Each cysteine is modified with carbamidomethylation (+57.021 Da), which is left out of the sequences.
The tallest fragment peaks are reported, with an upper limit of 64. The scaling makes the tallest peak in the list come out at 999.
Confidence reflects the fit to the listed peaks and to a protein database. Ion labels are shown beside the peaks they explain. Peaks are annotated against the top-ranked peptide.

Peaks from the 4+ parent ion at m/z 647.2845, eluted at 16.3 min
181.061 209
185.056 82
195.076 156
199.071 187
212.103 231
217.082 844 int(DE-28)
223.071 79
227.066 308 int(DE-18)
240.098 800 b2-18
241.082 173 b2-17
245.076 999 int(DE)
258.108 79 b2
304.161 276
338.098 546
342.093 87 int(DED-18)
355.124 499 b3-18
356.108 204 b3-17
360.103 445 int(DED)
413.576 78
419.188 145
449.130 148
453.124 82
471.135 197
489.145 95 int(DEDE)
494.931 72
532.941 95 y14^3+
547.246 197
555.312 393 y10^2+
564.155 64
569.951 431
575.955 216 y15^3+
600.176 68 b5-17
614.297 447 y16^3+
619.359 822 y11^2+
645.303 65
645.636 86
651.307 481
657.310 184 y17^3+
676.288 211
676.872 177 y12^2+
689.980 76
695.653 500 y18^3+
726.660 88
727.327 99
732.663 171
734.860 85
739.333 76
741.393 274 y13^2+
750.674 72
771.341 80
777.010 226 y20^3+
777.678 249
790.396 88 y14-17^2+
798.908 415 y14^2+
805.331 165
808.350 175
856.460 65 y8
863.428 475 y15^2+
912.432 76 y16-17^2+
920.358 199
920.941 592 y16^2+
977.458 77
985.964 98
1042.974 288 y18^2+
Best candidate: EQDEDEDEDEDKPRPSRPSQGK (very high, 99%)
Modified residues: none; Elemental formula: C102H160N32O47; Error: -1.0 ppm; Explained intensity: 63%; Backbone bonds with an ion: 11 of 21; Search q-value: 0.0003; Precursor neutral mass: 2585.109 Da

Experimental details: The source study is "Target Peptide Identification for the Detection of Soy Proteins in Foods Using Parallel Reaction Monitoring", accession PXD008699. The sample is from Glycine max. Proteins were subjected to digestion with trypsin. Tandem mass spectra were obtained on Q Exactive by means of HCD fragmentation.